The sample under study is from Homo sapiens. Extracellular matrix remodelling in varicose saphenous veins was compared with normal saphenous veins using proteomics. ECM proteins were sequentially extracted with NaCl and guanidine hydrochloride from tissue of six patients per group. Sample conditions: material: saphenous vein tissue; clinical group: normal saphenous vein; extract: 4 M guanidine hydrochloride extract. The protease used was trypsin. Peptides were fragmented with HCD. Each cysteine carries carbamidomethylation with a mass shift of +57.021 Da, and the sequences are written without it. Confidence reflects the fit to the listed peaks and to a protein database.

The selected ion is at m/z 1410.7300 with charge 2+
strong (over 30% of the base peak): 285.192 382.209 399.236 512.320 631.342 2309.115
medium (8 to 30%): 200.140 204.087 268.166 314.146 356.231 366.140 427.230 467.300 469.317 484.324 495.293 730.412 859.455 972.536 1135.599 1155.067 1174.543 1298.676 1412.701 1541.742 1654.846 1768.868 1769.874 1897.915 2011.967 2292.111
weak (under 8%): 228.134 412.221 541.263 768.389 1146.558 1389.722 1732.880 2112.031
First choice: [Carbamyl]-LKNIPTVNENLENYYLEVNQLEK
Estimated probability: 0.99
Not ruled out: none
Modified residues: carbamylation on the N-terminus
Monoisotopic mass: 2819.4341 Da
Bonds covered: 15 of 22
Source protein: Lumican (LUM, P51884)
Protein positions: 266-288
Neutral mass: 2819.445 Da
Order not shown by the fragments: L1-K2, P5-V7, N19-K23
Identified fragments: 200.140 = NI-CO internal | 228.134 = NI internal | 268.166 = b2-NH3 | 285.192 = b2 | 356.231 = KNI internal | 382.209 = b3-NH3 | 399.236 = b3 | 412.221 = PTVN internal | 484.324 = a4 | 495.293 = b4-NH3 | 512.320 = b4 | 541.263 = PTVNE internal | 631.342 = y5 | 730.412 = y6 | 859.455 = y7 | 972.536 = y8 | 1135.599 = y9 | 1146.558 = y19-NH3++ | 1155.067 = y19++ | 1298.676 = y10 | 1412.701 = y11 | 1541.742 = y12 | 1654.846 = y13 | 1768.868 = y14 | 1769.874 = y14 M+1 | 1897.915 = y15 | 2011.967 = y16 | 2292.111 = y19-NH3 | 2309.115 = y19